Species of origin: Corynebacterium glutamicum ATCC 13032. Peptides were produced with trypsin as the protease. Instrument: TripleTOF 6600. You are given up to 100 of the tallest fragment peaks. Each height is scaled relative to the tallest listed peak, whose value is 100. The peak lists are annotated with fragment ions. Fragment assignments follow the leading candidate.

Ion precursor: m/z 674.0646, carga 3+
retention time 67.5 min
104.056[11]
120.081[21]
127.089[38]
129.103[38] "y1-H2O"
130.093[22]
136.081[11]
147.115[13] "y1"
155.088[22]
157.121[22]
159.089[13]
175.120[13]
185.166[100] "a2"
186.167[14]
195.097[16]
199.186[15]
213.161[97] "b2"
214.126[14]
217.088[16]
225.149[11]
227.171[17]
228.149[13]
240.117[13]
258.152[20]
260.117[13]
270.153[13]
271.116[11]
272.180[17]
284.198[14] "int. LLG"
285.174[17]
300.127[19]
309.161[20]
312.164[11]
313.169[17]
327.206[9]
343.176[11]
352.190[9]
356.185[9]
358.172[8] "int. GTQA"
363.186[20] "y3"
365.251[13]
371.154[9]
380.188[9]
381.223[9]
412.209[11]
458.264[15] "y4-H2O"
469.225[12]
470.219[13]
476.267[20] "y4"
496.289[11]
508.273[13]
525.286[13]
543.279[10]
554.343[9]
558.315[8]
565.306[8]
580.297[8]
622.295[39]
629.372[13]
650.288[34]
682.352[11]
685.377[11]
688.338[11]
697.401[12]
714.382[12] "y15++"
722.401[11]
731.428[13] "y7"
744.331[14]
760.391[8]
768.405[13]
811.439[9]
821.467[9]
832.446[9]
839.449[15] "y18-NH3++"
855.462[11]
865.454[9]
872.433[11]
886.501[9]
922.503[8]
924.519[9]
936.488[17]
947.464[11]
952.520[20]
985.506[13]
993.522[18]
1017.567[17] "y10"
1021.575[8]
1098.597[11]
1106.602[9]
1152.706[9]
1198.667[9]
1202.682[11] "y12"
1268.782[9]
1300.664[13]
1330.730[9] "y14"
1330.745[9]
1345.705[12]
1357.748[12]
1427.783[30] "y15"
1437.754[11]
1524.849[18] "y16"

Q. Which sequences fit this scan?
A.
* LVLLGPPGAGKGTQAAILSEK (prob. 99%)

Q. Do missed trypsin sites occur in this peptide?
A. Yes; the enzyme missed 1, after K11.

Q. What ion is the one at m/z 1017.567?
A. m/z 1017.567 is due to y10, that is, the last 10 residues (GTQAAILSEK), charge 1+.

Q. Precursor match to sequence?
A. Computed m/z 674.0649, giving -0.4 ppm error.

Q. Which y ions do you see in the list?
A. y1, y3, y4, y7, y10, y12, y14, y15 and y16.